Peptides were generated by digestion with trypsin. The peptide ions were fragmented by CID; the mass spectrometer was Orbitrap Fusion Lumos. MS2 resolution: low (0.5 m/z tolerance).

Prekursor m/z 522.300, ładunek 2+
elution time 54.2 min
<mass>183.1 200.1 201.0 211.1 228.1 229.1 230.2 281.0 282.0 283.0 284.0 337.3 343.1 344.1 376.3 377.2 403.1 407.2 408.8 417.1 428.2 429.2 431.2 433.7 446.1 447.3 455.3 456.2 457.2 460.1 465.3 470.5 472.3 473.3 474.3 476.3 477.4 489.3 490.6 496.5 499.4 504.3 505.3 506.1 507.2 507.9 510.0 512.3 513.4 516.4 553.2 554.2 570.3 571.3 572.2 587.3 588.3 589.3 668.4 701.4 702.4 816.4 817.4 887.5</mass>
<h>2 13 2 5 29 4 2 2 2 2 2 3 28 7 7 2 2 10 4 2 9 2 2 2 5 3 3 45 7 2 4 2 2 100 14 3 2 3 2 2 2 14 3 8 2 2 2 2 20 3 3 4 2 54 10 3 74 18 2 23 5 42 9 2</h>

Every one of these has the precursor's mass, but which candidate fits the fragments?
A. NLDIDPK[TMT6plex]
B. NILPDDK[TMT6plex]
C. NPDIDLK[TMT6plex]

Answer: A
The number of matched b and y ions is 12 for A, 7 for B and 5 for C.

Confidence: 0.99
Fragment matches: 200.1 a(2); 211.1 b(2)-NH3; 228.1 b(2); 343.1 b(3); 376.3 y(1); 377.2 y(1) iso1; 408.8 y(5)²⁺; 428.2 a(4); 455.3 y(2)-H2O; 456.2 b(4); 457.2 b(4) iso1; 465.3 y(6)²⁺; 473.3 y(2); 474.3 y(2) iso1; 513.4 precursor-H2O²⁺; 553.2 b(5)-H2O; 554.2 b(5)-NH3; 570.3 y(3)-H2O; 571.3 b(5); 572.2 b(5) iso1; 588.3 y(3); 589.3 y(3) iso1; 701.4 y(4); 702.4 y(4) iso1; 816.4 y(5); 817.4 y(5) iso1